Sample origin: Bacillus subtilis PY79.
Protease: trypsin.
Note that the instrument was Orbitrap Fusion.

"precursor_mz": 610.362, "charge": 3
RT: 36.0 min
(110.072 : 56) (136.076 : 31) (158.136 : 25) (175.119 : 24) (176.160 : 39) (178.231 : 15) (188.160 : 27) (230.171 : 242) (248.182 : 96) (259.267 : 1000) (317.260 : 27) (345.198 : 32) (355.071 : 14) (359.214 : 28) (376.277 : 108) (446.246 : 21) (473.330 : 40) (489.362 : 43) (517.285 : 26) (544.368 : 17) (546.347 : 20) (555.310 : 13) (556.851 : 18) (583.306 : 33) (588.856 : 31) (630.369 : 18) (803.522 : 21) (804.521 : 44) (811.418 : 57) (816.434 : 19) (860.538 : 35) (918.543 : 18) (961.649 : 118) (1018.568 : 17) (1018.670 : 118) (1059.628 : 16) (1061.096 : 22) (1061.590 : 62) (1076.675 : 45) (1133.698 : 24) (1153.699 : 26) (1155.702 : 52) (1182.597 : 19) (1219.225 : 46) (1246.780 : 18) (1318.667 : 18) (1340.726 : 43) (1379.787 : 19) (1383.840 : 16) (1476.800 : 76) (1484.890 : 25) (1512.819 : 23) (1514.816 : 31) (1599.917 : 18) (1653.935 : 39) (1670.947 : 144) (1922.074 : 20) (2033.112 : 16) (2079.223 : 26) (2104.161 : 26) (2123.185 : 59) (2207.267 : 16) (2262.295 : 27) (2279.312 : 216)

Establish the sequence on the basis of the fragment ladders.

Converting the precursor at m/z 610.362 (3+) to neutral mass gives 1828.064 Da.

Start at 19.018 (water plus a proton) and follow the y series from the C-terminus:
y1 376.277: +357.259 = K(+229.16)
y2 489.362: +113.085 = L/I
y4 961.649: +472.287 = a gap (could be D + K(+229.16), in either order)
y5 1018.670: +57.021 = G
y6 1133.698: +115.028 = D
y7 1246.780: +113.082 = L/I
y8 1383.840: +137.060 = H
y9 1484.890: +101.050 = T
What remains between the final y ion and the whole peptide (MH+)? 344.18 = D with the terminal +229.16

The b series is read from the N-terminus and starts from a proton (1.007):
b1 345.198: +344.191 = D with the terminal +229.16
b2 446.246: +101.048 = T
b3 583.306: +137.060 = H
b5 811.418: +228.112 = a gap (could be D + L/I, or E + V, or M + P, in either order)
b ion 1340.726: +529.308 = an unassigned stretch
Between the last b ion and the whole peptide (MH+ - H2O): 470.33 = a gap (could be K(+229.16) + L/I, in either order)

So far the sequence reads (tmt)-DTHLDG[472.287 Da]LK(tmt), with masses in place of the unread parts. L stands for leucine or isoleucine, which have the same mass.

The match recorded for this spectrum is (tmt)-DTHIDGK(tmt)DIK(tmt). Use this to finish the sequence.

472.287 Da is K(tmt)D, whose residues add up to 472.285.
The whole peptide comes to 1828.066 Da, against 1828.064 measured.

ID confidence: 99%
Assigned peaks:
| m/z | ion |
|---|---|
| 376.277 | y1 |
| 489.362 | y2 |
| 961.649 | y4 |
| 1018.670 | y5 |
| 1133.698 | y6 |
| 1246.780 | y7 |
| 1383.840 | y8 |
| 1484.890 | y9 |
| 345.198 | b1 |
| 446.246 | b2 |
| 583.306 | b3 |
| 811.418 | b5 |
| 1340.726 | b8 |
| 555.310 | a3 |
| 110.072 | imm H |
| 230.171 | whole tag |